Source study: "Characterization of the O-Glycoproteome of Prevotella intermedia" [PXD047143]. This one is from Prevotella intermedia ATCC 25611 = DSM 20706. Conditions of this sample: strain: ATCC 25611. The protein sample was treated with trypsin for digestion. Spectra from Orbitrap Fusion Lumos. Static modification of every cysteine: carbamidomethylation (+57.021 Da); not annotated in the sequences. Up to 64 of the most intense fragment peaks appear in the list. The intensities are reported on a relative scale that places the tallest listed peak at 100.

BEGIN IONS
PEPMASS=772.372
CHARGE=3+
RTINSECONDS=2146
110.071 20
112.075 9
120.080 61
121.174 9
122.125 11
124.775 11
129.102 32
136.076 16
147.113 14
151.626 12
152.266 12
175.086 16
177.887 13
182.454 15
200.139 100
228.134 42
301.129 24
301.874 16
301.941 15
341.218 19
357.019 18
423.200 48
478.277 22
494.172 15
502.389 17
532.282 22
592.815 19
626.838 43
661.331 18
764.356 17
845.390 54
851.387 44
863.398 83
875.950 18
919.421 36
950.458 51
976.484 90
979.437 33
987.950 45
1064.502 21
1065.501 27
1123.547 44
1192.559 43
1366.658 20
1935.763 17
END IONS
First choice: NIIHEDEVNQFLW(ox)ENRDK - fairly confident
Molecular formula: C101H151N29O34 | Theoretical neutral mass: 2314.0978 Da | Measured neutral mass: 2314.094 Da | Stretches of unproven order: N1-I2, E5-E7, N15-D17
Explained peaks: 147.11 [y1] | 532.28 [y4] | 661.33 [y5] | 863.40 [y6] | 976.48 [y7] | 1123.55 [y8] | 919.42 [y14²⁺] | 987.95 [y15²⁺] | 228.13 [b2] | 341.22 [b3] | 478.28 [b4] | 851.39 [b7] | 950.46 [b8] | 1064.50 [b9] | 1192.56 [b10] | 129.10 [y1-H2O] | 845.39 [y6-H2O] | 423.20 [y6-H2O²⁺] | 979.44 [y15-NH3²⁺] | 200.14 [a2] | 110.07 [H immonium] | 120.08 [F immonium] | 1065.50 [b9 13C]